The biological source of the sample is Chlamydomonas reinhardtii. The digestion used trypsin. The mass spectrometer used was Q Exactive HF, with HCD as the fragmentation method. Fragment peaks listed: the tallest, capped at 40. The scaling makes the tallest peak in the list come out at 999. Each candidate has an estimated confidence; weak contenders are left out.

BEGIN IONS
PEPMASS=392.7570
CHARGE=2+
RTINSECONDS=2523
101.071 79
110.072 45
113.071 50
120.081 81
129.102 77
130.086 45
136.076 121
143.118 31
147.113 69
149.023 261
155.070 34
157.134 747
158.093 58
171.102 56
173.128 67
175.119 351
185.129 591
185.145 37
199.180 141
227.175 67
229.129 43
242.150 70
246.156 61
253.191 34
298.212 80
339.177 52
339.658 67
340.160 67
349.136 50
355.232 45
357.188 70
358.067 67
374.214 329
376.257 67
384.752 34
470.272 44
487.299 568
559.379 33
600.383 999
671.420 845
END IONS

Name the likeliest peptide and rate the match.
IALLQAR
Conf.: 90%
Lower-ranked matches: n/a

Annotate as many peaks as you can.
y5 at 600.383, y6 at 671.420, a2 at 157.134, b2 at 185.129, y4 at 487.299, y1 at 175.119, y3 at 374.214, int(LL-CO) at 199.180, b3 at 298.212, Q immonium at 101.071, int(LQ) at 242.150, y3-NH3 at 357.188, int(LL) at 227.175, y2 at 246.156, y1-NH3 at 158.093, int(LLQ) at 355.232, y4-NH3 at 470.272, y2-NH3 at 229.129